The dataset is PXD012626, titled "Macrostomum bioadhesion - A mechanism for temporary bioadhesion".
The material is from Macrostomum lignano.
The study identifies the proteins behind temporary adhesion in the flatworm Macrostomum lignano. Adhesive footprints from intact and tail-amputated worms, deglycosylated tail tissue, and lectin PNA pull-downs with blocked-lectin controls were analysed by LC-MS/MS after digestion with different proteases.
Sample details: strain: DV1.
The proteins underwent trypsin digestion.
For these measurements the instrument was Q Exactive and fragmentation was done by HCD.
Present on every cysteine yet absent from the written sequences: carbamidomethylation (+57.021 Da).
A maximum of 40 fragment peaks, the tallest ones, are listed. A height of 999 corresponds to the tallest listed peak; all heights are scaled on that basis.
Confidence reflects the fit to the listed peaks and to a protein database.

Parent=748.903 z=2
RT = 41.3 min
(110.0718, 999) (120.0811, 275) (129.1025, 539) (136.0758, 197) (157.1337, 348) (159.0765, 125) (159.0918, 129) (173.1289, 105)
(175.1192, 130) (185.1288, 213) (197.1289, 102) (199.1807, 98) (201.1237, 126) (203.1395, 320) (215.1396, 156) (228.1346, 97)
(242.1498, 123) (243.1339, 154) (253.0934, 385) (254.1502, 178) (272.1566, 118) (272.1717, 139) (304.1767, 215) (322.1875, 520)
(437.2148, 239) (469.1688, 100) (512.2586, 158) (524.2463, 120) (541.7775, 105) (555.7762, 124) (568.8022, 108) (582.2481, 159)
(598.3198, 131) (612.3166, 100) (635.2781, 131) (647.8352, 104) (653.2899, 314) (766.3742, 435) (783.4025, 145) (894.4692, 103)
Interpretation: ALHDSELKELSALA
Match confidence: almost certain
Competing matches: nothing close
PTMs: none; Elemental formula: C65H109N17O23; Matched intensity: 67%; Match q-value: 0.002; Measured neutral mass: 1495.791 Da; Termini: one end was not made by the enzyme; Order taken from the database: A1-L2, L13-A14
Explained peaks: 203.1395 is y2, 185.1288 is b2, 322.1875 is b3, 437.2148 is b4, 524.2463 is b5, 653.2899 is b6, 766.3742 is b7, 894.4692 is b8, 512.2586 is b9++, 568.8022 is b10++, 612.3166 is b11++, 647.8352 is b12++, 304.1767 is b3-H2O, 635.2781 is b6-H2O, 157.1337 is a2, 159.0765 is SA internal, 173.1289 is LS-CO internal, 201.1237 is LS internal, 215.1396 is EL-CO internal, 243.1339 is EL internal, 253.0934 is HD internal, 469.1688 is HDSE internal, 110.0718 is imm. H